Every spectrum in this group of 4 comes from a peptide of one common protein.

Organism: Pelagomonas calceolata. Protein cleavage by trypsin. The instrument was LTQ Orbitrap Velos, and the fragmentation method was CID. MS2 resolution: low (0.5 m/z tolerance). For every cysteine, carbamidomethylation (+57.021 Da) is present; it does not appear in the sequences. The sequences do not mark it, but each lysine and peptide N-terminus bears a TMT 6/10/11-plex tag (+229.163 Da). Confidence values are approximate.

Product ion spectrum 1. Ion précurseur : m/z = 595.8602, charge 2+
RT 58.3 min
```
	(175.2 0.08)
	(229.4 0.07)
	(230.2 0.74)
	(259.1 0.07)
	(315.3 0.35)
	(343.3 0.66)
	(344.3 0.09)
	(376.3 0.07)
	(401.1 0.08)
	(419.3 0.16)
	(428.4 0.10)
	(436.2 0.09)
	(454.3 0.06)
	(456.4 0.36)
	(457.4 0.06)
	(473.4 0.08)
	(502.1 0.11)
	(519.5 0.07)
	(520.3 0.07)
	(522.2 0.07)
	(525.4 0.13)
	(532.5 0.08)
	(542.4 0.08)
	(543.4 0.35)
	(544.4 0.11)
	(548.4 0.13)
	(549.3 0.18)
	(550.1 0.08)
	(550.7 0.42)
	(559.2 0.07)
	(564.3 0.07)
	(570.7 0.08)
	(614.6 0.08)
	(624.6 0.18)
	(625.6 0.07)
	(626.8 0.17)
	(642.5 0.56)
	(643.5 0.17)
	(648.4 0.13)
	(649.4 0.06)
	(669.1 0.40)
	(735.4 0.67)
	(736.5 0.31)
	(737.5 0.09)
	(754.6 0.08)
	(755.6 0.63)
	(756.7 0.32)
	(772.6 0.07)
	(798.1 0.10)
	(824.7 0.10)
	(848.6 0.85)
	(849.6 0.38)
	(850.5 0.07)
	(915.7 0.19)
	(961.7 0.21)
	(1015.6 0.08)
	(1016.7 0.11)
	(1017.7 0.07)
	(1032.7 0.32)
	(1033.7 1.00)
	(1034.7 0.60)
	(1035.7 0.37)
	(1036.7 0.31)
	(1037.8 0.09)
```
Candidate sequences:
#1 LISVLCTR [high, 99%]
Labelled peaks: y1 (175.2) | y3 (436.2) | y4 (549.3) | y5 (648.4) | y6 (735.4) | y7 (848.6) | b1 (343.3) | b2 (456.4) | b3 (543.4) | b4 (642.5) | b5 (755.6) | b6 (915.7) | b7 (1016.7) | y3-NH3 (419.3) | b3-H2O (525.4) | b4-H2O (624.6) | a1 (315.3) | a2 (428.4) | b2 13C (457.4) | b3 13C (544.4) | b4-H2O 13C (625.6) | b4 13C (643.5) | y5 13C (649.4) | y6 13C (736.5) | b5 13C (756.7) | y7 13C (849.6) | b7 13C (1017.7)

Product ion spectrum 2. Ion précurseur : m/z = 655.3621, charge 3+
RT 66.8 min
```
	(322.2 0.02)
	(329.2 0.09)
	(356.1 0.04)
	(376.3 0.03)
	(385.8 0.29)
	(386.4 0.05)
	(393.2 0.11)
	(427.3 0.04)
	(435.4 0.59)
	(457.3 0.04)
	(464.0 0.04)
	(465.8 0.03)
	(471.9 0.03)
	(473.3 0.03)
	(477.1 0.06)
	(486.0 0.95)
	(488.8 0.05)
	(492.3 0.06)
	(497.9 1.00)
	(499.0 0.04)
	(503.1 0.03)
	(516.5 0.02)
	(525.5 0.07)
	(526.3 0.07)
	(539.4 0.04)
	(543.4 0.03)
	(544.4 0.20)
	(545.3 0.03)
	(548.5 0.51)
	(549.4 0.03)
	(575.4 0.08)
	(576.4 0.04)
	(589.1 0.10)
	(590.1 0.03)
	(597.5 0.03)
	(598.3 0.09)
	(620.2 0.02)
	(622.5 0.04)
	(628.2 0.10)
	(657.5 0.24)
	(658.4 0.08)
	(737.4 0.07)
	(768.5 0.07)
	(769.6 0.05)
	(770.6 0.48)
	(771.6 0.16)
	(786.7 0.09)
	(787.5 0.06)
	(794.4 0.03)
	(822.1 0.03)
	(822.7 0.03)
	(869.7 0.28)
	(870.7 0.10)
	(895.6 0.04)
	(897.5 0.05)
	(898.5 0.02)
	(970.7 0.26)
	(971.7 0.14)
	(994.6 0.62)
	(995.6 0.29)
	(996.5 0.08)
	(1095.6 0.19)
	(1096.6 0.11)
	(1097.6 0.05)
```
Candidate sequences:
#1 AATALLVTPEEFVAM(+15.99)R [high, 99%]
Labelled peaks: y2 (322.2) | y3 (393.2) | y4 (492.3) | y6 (768.5) | y7 (897.5) | y8 (994.6) | y8++ (497.9) | y9 (1095.6) | y9++ (548.5) | b3 (473.3) | b4 (544.4) | b5 (657.5) | b6 (770.6) | b6++ (385.8) | b7 (869.7) | b7++ (435.4) | b8 (970.7) | b8++ (486.0) | b13++ (786.7) | b14++ (822.1) | b15++ (895.6) | y3-NH3 (376.3) | y10-H2O++ (589.1) | b4-H2O (526.3) | b4 13C (545.3) | b5 13C (658.4) | b6 13C (771.6) | b7 13C (870.7) | y7 13C (898.5) | b8 13C (971.7) | y8 13C (995.6) | y9 13C (1096.6)

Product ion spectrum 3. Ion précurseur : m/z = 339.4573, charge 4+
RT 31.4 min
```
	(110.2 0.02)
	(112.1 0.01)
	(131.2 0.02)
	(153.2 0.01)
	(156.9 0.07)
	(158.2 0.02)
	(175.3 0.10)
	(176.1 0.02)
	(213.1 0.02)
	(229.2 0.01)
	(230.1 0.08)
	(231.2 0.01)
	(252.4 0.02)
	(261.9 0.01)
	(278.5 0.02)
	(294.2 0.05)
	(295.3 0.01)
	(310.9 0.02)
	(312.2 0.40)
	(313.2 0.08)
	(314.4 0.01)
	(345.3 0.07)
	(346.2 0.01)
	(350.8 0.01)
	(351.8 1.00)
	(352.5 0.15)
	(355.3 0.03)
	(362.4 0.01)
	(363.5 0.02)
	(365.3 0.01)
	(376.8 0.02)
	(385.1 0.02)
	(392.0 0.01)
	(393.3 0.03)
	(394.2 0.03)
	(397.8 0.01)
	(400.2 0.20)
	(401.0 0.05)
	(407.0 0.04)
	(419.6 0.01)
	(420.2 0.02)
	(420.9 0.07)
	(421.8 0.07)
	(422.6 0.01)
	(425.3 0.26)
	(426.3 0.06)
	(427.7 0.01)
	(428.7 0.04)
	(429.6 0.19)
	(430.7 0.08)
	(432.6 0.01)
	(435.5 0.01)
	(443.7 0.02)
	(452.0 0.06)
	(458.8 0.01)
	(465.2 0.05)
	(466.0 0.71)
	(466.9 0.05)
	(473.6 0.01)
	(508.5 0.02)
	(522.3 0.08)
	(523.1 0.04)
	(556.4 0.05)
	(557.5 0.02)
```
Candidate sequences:
#1 DKPMLHR [high, 98%]
Labelled peaks: y1 (175.3) | y2 (312.2) | y3 (425.3) | y4 (556.4) | b1 (345.3) | b2++ (351.8) | b3++ (400.2) | b4++ (466.0) | b5++ (522.3) | y1-NH3 (158.2) | imm H (110.2) | y3 13C (426.3) | y4 13C (557.5)

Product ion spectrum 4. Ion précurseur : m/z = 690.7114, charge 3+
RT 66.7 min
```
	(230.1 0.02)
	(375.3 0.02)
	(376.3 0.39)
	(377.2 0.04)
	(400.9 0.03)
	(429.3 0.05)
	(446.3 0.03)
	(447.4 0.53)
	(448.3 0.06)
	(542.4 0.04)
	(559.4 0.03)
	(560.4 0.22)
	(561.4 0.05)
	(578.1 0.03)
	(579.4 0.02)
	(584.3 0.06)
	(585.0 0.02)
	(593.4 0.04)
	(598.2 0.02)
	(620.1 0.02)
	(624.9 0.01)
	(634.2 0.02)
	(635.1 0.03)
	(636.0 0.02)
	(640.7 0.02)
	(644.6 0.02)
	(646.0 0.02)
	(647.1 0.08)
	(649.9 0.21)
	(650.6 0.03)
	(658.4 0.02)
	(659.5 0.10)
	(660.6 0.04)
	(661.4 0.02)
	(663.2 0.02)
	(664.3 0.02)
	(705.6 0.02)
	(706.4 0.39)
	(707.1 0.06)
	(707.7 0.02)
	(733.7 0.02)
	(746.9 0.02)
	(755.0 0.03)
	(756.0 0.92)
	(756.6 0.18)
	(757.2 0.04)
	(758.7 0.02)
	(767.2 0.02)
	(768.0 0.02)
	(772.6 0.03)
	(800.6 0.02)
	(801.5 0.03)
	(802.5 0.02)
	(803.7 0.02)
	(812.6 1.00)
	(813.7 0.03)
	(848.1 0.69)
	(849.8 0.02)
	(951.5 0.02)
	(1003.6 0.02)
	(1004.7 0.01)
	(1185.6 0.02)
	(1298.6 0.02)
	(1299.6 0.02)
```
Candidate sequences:
#1 GM(+15.99)GTDEDSFILVLAK [high, 99%]
Labelled peaks: y1 (376.3) | y2 (447.4) | y3 (560.4) | y4 (659.5) | y5 (772.6) | b9 (1185.6) | b9++ (593.4) | b10 (1298.6) | b10++ (649.9) | b11++ (706.4) | b12++ (756.0) | b13++ (812.6) | b14++ (848.1) | y2-H2O (429.3) | y3-H2O (542.4) | b9-H2O++ (584.3) | b12-H2O++ (746.9) | y1 13C (377.2) | y2 13C (448.3) | y3 13C (561.4) | y4 13C (660.6) | b10 13C (1299.6)

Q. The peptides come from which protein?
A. Annexin (PCAL00307_LOCUS8273, A0A7S4E6L5).

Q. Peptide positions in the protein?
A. LISVLCTR (87-94), AATALLVTPEEFVAMR (294-309), DKPMLHR (462-468), GMGTDEDSFILVLAK (585-599).

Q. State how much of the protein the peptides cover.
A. The sequence coverage is 46 of 837 residues, equal to 5%.